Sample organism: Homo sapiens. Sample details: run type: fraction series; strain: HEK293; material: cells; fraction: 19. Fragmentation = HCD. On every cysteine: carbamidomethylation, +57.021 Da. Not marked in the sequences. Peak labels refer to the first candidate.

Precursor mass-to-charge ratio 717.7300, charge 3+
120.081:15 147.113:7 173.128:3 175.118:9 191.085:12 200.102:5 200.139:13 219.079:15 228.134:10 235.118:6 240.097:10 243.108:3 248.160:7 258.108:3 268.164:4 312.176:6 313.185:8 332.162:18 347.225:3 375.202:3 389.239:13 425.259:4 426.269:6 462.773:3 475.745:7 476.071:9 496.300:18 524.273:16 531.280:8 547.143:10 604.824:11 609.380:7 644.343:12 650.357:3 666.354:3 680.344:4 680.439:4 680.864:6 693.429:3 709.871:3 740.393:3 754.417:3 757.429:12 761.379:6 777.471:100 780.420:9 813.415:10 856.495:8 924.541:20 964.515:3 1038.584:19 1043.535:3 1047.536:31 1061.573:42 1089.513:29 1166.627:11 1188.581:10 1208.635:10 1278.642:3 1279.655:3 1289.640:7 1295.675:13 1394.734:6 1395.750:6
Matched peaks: 175.118 is y1 +R | 312.176 is y2 +H | 425.259 is y3 +I | 496.300 is y4 +A | 609.380 is y5 +I | 777.471 is y7 +PA | 389.239 is y7(2+) | 924.541 is y8 +F | 462.773 is y8(2+) | 1038.584 is y9 +N | 1166.627 is y10 +Q | 1295.675 is y11 +E | 1394.734 is y12 +V | 754.417 is y13(2+) +L | 219.079 is b2 +M[+15.9949]A | 332.162 is b3 +L | 644.343 is b6 +AQL | 757.429 is b7 +L | 856.495 is b8 +V | 1278.642 is y11-17 | 268.164 is b3-64 | 693.429 is b7-64 | 740.393 is b7-17 | 191.085 is a2 | 200.102 is int AQ | 240.097 is int EQ-18 | 243.108 is int QN | 258.108 is int EQ | 313.185 is int LAQ | 426.269 is int LAQL | 120.081 is F immonium | 1279.655 is y11-17 iso1
Top hit: M[+15.9949]ALAQLLVEQNFPAIAIHR
Posterior probability: 0.99
Also possible: none found
Mods: oxidation on M1
Molecular formula: C97H159N27O26S
Mass error: +0.5 ppm
Matched intensity: 55%
Bond coverage: 14 of 18